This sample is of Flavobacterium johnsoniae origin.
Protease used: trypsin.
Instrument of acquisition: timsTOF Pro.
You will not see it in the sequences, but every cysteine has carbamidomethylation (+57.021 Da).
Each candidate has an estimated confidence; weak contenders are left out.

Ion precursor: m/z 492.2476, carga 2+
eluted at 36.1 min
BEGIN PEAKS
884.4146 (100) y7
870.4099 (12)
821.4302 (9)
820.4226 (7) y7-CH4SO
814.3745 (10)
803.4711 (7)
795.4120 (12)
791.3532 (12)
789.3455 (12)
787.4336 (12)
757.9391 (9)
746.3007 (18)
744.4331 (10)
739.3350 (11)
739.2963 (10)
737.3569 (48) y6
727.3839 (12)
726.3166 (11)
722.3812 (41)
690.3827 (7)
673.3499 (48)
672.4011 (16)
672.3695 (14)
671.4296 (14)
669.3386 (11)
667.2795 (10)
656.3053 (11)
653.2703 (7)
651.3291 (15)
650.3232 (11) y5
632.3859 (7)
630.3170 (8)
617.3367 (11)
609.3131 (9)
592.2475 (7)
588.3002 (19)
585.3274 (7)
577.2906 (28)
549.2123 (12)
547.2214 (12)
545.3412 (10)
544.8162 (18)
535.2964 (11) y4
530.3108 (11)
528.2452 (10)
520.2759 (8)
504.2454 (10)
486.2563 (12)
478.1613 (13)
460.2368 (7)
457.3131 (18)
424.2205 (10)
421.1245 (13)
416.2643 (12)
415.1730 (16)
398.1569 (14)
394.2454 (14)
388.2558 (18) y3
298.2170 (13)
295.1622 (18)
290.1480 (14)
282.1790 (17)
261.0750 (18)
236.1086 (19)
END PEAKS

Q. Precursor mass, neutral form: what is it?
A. That works out to 982.481 Da: (m/z − 1.00728) × 2.

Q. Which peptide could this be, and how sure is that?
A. VFSDM[Oxidation]QLK [confident]

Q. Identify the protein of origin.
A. Efflux transporter periplasmic adaptor subunit (BKM63_15965, A0A1J7CFR3), residues 141 to 148; the same sequence is also encoded elsewhere (other genes: 1).

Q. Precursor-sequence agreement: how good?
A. Error +1.3 ppm vs. calculated m/z 492.2470.

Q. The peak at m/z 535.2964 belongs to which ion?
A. m/z 535.2964, ion y4, the last 4 residues (MQLK), charge 1+.